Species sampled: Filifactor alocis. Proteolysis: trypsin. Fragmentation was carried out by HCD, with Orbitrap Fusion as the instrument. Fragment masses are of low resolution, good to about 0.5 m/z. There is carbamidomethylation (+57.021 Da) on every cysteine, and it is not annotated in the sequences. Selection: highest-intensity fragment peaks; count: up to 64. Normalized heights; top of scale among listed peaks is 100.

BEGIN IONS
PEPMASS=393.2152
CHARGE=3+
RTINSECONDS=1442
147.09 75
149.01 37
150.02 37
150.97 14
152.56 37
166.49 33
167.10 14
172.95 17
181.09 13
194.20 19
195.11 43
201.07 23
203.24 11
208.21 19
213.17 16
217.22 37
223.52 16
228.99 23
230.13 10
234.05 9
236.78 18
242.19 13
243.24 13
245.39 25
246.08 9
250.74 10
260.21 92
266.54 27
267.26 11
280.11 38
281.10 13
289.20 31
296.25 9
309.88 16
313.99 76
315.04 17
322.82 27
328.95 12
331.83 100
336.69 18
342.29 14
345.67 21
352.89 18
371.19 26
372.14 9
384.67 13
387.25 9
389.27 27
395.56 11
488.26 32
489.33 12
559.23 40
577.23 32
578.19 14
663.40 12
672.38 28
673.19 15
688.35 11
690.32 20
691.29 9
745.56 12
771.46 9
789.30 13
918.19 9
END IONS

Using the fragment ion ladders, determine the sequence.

The precursor appears at m/z 393.2152 with charge 3+; its neutral mass is 1176.624 Da.

y ladder, starting at 19.018 for water plus a proton, read from the C-terminus:
y1 147.09: +128.07 = K/Q
y2 260.21: +113.12 = L/I
y3 389.27: +129.06 = E
y4 488.26: +98.99 = V
y6 688.35: +200.09 = tentatively A + E, or L/I + S, or T + V, order unknown
y7 745.56: +57.21 = G
MH+ exceeds the last y ion by 432.07, corresponding to a gap, left open

b-ion ladder, read starting at the N-terminus, from a single proton (1.007):
b2 195.11: +194.10 = tentatively G + H, or P + P, order unknown
b 577.23: +382.12 = a gap, left open
b 690.32: +113.09 = L/I
b 789.30: +98.98 = V
From the last b ion to the whole peptide (MH+, less water): 370.32 = a gap, left open

The complement of y 745.56 lies 237.97 from b 195.11: tentatively H + T, order unknown
The complement of y 688.35 lies 86.94 from b 577.23: S

Partial sequence: <gap 194.10><gap 237.97>GSLVEL(K/Q). L = Leu or Ile.

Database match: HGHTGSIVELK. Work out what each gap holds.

194.10 Da is HG, whose residues add up to 194.080.
237.97 Da is HT, whose residues add up to 238.107.
The peptide's calculated mass is 1176.625 Da.

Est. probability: 0.99
What each peak is: y1 at 147.09 | b3²⁺ at 166.49 | a2 at 167.10 | b2 at 195.11 | b4²⁺ at 217.22 | b5-H2O²⁺ at 236.78 | y2-H2O at 242.19 | b5²⁺ at 246.08 | y2 at 260.21 | b6-H2O²⁺ at 280.11 | b6²⁺ at 289.20 | b7²⁺ at 345.67 | y3-H2O at 371.19 | y3-H2O+i at 372.14 | y3 at 389.27 | y4 at 488.26 | y4+i at 489.33 | b6-H2O at 559.23 | b6 at 577.23 | b6+i at 578.19 | y6 at 688.35 | b7 at 690.32 | b7+i at 691.29 | y7 at 745.56 | b8 at 789.30